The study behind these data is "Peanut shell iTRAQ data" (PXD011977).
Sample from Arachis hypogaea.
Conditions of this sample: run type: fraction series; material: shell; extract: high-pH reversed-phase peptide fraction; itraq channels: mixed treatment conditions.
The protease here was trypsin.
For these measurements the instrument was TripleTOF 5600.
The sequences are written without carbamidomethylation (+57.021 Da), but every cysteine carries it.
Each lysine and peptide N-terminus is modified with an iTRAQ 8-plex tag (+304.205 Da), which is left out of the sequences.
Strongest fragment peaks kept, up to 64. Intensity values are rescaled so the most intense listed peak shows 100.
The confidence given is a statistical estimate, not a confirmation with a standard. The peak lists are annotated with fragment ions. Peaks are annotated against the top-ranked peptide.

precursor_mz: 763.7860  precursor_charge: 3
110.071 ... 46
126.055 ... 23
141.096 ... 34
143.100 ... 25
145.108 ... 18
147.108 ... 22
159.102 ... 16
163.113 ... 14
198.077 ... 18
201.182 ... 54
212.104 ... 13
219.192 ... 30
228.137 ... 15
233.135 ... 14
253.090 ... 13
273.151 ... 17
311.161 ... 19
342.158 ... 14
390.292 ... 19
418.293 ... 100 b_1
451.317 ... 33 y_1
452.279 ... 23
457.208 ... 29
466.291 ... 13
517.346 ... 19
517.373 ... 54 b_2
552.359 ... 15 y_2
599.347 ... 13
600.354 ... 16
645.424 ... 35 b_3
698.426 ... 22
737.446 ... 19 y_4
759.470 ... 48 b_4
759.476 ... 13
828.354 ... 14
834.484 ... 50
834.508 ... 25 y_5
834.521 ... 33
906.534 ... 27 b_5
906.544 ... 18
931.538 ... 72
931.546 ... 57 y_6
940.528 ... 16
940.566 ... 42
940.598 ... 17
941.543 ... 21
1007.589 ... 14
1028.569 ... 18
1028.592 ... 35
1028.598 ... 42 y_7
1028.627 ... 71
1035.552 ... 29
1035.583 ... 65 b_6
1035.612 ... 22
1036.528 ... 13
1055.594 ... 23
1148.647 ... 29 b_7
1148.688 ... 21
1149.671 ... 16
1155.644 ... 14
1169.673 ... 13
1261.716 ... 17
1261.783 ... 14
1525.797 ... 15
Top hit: LVQNFELLPPPGQTK
Assignment confidence: 0.99
Other candidates: none in contention
Precursor mass error: +0.3 ppm
Share of listed intensity explained: 32%
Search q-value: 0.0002
Source protein: Trans-cinnamate 4-monooxygenase (Ahy_B07g087320, A0A444YBS5)
Precursor neutral mass: 2288.336 Da
Residues the ladder does not order: G12-Q13